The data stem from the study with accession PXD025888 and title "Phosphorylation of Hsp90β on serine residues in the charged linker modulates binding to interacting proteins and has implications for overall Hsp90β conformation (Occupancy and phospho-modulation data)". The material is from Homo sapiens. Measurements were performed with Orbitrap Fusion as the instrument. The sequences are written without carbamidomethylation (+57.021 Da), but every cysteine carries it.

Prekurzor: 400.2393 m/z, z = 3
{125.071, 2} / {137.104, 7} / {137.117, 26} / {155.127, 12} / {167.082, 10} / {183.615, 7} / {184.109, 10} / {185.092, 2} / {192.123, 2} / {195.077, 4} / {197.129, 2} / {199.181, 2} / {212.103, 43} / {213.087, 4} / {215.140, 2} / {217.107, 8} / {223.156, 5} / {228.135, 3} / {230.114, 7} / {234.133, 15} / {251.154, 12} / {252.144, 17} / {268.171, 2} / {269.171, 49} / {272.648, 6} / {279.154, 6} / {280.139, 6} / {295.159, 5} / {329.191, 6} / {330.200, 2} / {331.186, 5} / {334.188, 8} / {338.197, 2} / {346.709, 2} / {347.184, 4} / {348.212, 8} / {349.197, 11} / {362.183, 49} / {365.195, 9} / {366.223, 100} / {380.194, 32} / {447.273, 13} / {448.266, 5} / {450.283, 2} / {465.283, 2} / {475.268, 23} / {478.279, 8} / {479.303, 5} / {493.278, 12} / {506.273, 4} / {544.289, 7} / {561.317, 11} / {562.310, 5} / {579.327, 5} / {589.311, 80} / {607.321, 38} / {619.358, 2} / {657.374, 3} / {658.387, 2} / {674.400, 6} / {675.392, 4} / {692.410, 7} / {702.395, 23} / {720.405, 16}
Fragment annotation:
m/z 155.127: y1
m/z 269.171: y2
m/z 366.223: y3
m/z 183.615: y3^2
m/z 380.194: b3
m/z 493.278: b4
m/z 607.321: b5
m/z 720.405: b6
m/z 137.117: y1-H2O
m/z 252.144: y2-NH3
m/z 348.212: y3-H2O
m/z 349.197: y3-NH3
m/z 362.183: b3-H2O
m/z 475.268: b4-H2O
m/z 589.311: b5-H2O
m/z 295.159: b5-H2O^2
m/z 702.395: b6-H2O
m/z 215.140: a2
m/z 465.283: a4
m/z 579.327: a5
m/z 692.410: a6
m/z 184.109: internal-PN-CO
m/z 212.103: internal-PN
m/z 223.156: internal-LH-CO
m/z 228.135: internal-IN
m/z 251.154: internal-LH
m/z 365.195: internal-HIN
m/z 478.279: internal-LHIN
Leading candidate: ELHINLIPNK(+8.01)
Probability: 99%
Mods: a heavy SILAC label on K10 | Theoretical neutral mass: 1197.6961 Da | Mass error: -0.0 ppm | Matched intensity: 77% | Order not fixed by the main ion series: E1-H3